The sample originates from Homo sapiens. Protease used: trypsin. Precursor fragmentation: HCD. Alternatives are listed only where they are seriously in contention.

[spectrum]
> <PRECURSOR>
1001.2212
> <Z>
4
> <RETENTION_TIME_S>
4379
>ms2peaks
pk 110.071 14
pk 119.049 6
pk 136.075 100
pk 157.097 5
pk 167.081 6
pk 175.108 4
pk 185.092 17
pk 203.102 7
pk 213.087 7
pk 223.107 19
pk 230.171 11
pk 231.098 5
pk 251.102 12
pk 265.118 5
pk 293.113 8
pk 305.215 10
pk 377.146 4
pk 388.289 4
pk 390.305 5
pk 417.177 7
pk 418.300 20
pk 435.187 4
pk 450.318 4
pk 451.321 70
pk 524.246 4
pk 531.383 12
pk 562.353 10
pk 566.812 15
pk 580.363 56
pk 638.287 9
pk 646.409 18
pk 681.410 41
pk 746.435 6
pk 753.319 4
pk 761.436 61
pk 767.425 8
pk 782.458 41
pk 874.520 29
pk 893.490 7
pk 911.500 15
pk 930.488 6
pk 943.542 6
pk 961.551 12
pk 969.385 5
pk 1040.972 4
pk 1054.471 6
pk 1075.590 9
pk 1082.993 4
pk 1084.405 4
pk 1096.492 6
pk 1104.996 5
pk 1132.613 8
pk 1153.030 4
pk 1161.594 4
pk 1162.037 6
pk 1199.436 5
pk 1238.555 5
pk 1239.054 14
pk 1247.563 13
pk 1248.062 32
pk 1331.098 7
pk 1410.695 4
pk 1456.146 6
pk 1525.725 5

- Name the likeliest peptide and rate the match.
  (+304.21)-LLDDISNGYDDSEDGGHTLGDPSYSYETTEK(+304.21) (99%)

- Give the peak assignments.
  451.321 = y1+, 580.363 = y2+, 681.410 = y3+, 782.458 = y4+, 911.500 = y5+, 1161.594 = y7+, 418.300 = b1+, 531.383 = b2+, 646.409 = b3+, 761.436 = b4+, 874.520 = b5+, 961.551 = b6+, 1075.590 = b7+, 1132.613 = b8+, 1410.695 = b10+, 1525.725 = b11+, 1054.471 = b17++, 1104.996 = b18++, 1247.563 = b21++, 562.353 = y2-H2O+, 893.490 = y5-H2O+, 943.542 = b6-H2O+, 1096.492 = b18-NH3++, 1153.030 = b19-NH3++, 1238.555 = b21-H2O++, 1331.098 = b23-NH3++, 1456.146 = b25-NH3++, 390.305 = a1+, 157.097 = internal PS-CO, 167.081 = internal PS-H2O, 175.108 = internal TT-CO, 185.092 = internal PS, 203.102 = internal TT, 213.087 = internal DP, 223.107 = internal SY-CO, 231.098 = internal ET, 251.102 = internal SY, 265.118 = internal YE-CO, 293.113 = internal YE, 435.187 = internal PSYS, 110.071 = H immonium, 136.075 = Y immonium, 305.215 = intact tag, 1239.054 = b21-H2O++ isotope, 1248.062 = b21++ isotope

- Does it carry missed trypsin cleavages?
  None.